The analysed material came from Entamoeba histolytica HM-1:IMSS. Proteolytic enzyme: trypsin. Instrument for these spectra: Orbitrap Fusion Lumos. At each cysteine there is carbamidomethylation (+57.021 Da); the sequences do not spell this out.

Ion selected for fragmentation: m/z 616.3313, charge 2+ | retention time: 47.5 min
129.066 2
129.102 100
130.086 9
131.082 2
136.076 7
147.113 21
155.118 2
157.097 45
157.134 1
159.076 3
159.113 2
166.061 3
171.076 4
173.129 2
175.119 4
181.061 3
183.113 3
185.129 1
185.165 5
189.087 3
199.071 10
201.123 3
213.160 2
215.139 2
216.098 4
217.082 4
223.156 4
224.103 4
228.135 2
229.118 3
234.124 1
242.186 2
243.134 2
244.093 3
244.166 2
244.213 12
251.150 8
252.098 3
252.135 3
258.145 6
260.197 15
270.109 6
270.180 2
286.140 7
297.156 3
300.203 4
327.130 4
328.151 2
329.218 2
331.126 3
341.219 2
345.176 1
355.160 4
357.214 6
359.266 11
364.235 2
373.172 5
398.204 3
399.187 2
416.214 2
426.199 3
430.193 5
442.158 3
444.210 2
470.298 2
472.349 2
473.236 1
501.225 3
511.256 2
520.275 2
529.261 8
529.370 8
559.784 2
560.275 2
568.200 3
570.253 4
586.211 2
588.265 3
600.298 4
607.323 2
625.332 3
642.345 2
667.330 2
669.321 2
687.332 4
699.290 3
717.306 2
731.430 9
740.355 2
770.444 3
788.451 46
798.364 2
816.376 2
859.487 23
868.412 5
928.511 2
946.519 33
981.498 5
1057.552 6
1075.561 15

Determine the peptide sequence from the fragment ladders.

Since the precursor at m/z 616.3313 has charge 2+, its neutral mass is 1230.648 Da.

y series (read from the C-terminus; start 19.018, water plus a proton):
y1 147.113: +128.095 = K
y2 260.197: +113.084 = L/I
y3 359.266: +99.069 = V
y4 472.349: +113.083 = L/I
y5 529.370: +57.021 = G
y7 731.430: +202.060 = perhaps A + M, or D + S (order unknown)
y8 788.451: +57.021 = G
y9 859.487: +71.036 = A
y10 946.519: +87.032 = S
y11 1075.561: +129.042 = E
MH+ minus the last y ion: 156.09 = perhaps R, or G + V (order unknown)

For the b series, read from the N-terminus and start from a proton (1.007):
b(n) 157.097: +156.090 = perhaps R, or G + V (order unknown)
b(n) 286.140: +129.043 = E
b(n) 373.172: +87.032 = S
b(n) 444.210: +71.038 = A
b(n) 501.225: +57.015 = G

Putting the steps together: <gap 156.090>ESAG<gap 202.060>GLVLK. This is not a full sequence. Any L could be I.

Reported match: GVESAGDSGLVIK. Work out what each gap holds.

The gap of 156.090 is GV, calculated 156.090.
The gap of 202.060 is DS, calculated 202.059.
Total: 1230.646 Da calculated, 1230.648 Da from the precursor.

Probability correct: 0.99
Ion assignments: 129.066 internal AG; 129.102 a2; 130.086 y1-NH3; 131.082 internal SA-CO; 147.113 y1; 157.097 b2; 159.076 internal SA; 185.165 internal LV-CO; 189.087 internal ES-CO; 199.071 internal ES-H2O; 201.123 internal VE-CO; 213.160 internal LV; 216.098 internal SAG; 217.082 internal ES; 229.118 internal VE; 242.186 y2-H2O; 244.093 internal AGD; 258.145 a3; 260.197 y2; 270.180 internal GLV; 286.140 b3; 331.126 internal SAGD; 345.176 a4; 355.160 b4-H2O; 357.214 y7-H2O 2+; 359.266 y3; 373.172 b4; 416.214 a5; 426.199 b5-H2O; 444.210 b5; 472.349 y4; 473.236 a6; 501.225 b6; 529.370 y5; 607.323 p-H2O 2+; 731.430 y7; 770.444 y8-H2O; 788.451 y8; 859.487 y9; 928.511 y10-H2O; 946.519 y10; 1057.552 y11-H2O; 1075.561 y11